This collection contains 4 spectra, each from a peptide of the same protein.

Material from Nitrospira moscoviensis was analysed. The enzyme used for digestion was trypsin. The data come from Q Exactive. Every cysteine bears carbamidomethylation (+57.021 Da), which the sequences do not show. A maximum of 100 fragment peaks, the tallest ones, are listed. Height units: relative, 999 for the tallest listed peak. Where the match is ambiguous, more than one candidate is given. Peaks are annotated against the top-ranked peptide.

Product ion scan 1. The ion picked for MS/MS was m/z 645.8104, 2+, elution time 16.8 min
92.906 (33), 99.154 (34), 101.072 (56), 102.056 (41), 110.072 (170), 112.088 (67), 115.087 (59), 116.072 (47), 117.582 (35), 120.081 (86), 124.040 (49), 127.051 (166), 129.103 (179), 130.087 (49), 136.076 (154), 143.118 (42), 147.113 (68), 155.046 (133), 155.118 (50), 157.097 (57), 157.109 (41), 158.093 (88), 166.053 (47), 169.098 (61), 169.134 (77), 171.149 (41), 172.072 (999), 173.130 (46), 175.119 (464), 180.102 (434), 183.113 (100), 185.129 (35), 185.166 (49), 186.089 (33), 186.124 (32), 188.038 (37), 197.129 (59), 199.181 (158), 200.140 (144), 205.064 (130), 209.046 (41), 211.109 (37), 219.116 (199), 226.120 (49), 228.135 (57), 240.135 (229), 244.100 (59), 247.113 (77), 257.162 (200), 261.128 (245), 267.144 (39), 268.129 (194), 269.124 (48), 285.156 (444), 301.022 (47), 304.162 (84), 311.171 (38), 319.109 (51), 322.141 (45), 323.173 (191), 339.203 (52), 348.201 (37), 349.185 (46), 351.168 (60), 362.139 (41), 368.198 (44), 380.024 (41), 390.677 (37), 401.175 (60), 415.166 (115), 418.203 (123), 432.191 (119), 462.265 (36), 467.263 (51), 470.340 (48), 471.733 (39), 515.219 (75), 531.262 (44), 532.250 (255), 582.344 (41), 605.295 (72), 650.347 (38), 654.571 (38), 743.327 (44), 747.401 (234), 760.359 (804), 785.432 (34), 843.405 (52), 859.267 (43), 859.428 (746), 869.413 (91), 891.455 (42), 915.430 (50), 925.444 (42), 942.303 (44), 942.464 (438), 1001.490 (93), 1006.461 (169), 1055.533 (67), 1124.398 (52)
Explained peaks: 102.056: imm(E), 112.088: imm(R-NH3), 155.046: b2-NH3, 157.109: y1-H2O, 158.093: y1-NH3, 172.072: b2, 175.119: y1, 200.140: internal NI-CO, 219.116: internal M[+15.9949]V-CO, 228.135: internal NI, 247.113: internal M[+15.9949]V, 257.162: a3, 261.128: internal IM[+15.9949], 267.144: b3-H2O, 268.129: b3-NH3, 285.156: b3, 304.162: y2, 323.173: y5 2+, 362.139: internal M[+15.9949]VD, 401.175: y3-NH3, 415.166: b4-NH3, 418.203: y3, 432.191: b4, 467.263: b5-CH4SO, 515.219: y4-NH3, 531.262: b5, 532.250: y4, 743.327: y6-NH3, 760.359: y6, 859.428: y7, 942.464: y8-CH4SO, 1006.461: y8
Putative peptide: GNIM[+15.9949]VDLNNER - 99%

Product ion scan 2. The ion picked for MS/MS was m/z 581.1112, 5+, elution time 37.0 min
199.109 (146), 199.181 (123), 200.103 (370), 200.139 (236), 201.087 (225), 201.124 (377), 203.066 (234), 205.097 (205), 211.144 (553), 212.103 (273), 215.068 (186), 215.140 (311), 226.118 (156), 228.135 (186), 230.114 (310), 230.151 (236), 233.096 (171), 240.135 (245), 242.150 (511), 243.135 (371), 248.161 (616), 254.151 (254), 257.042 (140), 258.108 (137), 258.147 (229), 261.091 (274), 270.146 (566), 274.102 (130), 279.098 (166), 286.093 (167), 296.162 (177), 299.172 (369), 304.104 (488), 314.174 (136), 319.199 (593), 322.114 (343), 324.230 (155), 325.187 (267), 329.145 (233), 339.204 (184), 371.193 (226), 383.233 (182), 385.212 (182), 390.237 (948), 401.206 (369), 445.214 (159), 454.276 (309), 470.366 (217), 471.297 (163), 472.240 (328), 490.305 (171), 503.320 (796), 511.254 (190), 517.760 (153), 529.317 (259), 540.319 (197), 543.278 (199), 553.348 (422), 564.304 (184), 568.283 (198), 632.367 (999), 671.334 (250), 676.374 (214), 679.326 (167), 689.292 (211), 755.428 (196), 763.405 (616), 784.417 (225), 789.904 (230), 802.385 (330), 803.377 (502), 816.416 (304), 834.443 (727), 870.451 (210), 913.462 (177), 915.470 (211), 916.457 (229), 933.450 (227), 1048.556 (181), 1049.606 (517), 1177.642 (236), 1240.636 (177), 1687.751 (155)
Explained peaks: 212.103: b3-H2O, 230.114: b3, 230.151: y2-H2O, 240.135: internal GIS-H2O, 242.150: internal LAG, 248.161: y2, 258.147: internal GIS, 274.102: internal SGE, 296.162: internal LEA-H2O, 299.172: internal GLQ, 314.174: internal LEA, 319.199: y3, 325.187: b4-H2O, 329.145: internal EAQ, 385.212: internal ELAA, 390.237: y4, 401.206: internal ASLE, 445.214: internal LAME, 472.240: b5, 503.320: y5, 543.278: b6, 632.367: y6, 671.334: b7, 763.405: y7, 784.417: b8, 789.904: y15 2+, 834.443: y8, 1048.556: y10
Putative peptide: AASLEAQLAGLQGISGEKETLAMELAATK - 99%

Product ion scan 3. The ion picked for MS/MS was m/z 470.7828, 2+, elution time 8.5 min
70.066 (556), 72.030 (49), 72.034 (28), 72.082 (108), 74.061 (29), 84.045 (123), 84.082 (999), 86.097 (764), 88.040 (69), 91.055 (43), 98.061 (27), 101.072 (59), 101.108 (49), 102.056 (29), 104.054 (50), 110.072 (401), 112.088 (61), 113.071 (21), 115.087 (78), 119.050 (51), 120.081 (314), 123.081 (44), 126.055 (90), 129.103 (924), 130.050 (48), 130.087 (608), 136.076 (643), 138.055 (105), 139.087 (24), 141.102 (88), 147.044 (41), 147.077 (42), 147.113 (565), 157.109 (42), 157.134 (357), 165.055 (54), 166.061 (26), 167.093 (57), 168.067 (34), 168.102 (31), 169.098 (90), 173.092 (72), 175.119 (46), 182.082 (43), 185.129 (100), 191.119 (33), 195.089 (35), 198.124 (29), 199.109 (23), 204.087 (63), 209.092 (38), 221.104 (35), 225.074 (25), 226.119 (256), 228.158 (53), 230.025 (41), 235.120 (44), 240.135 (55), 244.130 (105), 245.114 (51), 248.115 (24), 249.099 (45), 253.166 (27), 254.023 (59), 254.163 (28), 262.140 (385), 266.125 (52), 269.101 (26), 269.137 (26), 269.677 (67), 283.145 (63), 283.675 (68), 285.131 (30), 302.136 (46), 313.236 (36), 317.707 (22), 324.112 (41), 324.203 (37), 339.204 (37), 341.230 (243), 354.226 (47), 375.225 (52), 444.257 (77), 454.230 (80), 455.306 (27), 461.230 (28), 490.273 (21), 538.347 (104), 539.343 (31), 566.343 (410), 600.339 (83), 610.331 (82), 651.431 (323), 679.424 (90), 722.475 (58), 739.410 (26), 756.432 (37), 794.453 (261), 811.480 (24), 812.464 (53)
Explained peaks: 70.066: imm(P), 84.045: imm(Q-NH3), 84.082: imm(K-NH3), 86.097: imm(L/I), 88.040: imm(D), 101.072: imm(Q), 101.108: imm(K), 112.088: imm(R-NH3), 129.103: y1-H2O, 130.087: y1-NH3, 147.113: y1, 157.134: a2, 185.129: b2, 244.130: y2-H2O, 245.114: y2-NH3, 262.140: y2, 283.675: b5 2+, 313.236: a3, 324.203: b3-NH3, 339.204: internal PQI, 341.230: b3, 375.225: y3, 454.230: internal PQID, 538.347: a5, 566.343: b5, 600.339: y5, 651.431: a6, 679.424: b6, 739.410: y6-NH3, 756.432: y6, 794.453: b7
Putative peptide: ALRPQIDK - 98%

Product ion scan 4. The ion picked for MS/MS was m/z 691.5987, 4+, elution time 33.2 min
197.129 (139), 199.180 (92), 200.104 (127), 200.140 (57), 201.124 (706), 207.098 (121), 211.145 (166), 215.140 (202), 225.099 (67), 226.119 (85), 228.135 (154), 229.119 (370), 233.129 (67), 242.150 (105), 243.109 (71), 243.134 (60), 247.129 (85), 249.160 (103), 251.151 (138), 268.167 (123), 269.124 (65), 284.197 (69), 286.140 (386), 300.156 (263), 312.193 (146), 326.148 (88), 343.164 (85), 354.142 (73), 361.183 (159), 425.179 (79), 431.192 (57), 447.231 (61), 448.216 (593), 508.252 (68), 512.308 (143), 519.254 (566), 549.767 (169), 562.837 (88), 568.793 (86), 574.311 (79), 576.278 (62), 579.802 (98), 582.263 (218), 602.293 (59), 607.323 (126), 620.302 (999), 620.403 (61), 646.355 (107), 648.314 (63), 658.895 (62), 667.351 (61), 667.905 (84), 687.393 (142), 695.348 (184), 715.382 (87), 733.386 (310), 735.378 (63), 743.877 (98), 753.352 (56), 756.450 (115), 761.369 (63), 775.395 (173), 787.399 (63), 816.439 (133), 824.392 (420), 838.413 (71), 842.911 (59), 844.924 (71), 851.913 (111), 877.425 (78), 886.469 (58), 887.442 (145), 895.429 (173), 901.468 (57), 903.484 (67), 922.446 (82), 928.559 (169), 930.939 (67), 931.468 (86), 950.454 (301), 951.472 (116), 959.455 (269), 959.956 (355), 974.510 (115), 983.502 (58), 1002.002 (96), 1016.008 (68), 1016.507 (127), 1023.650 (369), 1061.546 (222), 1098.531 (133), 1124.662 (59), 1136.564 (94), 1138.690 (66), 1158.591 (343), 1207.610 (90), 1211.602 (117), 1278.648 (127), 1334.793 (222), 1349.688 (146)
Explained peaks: 197.129: internal LT-H2O, 200.104: internal AQ, 215.140: internal LT, 225.099: internal HS, 242.150: internal QL, 243.134: internal EL, 284.197: internal GLL, 354.142: internal HSE, 361.183: y3, 425.179: internal AHSE, 431.192: y4-NH3, 448.216: y4, 519.254: y5, 568.793: b10 2+, 582.263: b5, 602.293: y6-H2O, 620.302: y6, 667.351: a6, 695.348: b6, 715.382: y7-H2O, 733.386: y7, 743.877: b14 2+, 787.399: b15 2+, 824.392: b7, 842.911: b16-H2O 2+, 851.913: b16 2+, 877.425: b8-H2O, 886.469: y9-NH3, 887.442: b17 2+, 895.429: b8, 903.484: y9, 922.446: b18-NH3 2+, 930.939: b18 2+, 950.454: b19-H2O 2+, 959.455: b19 2+, 959.956: b19 2+ iso1, 1016.008: b20 2+, 1016.507: b20 2+ iso1, 1061.546: y11, 1136.564: b10, 1158.591: b23 2+, 1207.610: b11, 1278.648: b12, 1349.688: b13
Putative peptide: [-17.0265]-QRNAELEAQLAAAHSEASGLLTASGER - 99%

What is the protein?
Putative Outer membrane protein, OmpA/MotB family (NITMOv2_0198, A0A0K2G6R5).

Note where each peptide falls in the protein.
QRNAELEAQLAAAHSEASGLLTASGER (170-196), AASLEAQLAGLQGISGEKETLAMELAATK (210-238), ALRPQIDK (279-286), GNIMVDLNNER (287-297).

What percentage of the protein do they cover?
covered=75; length=415 residues; coverage=18%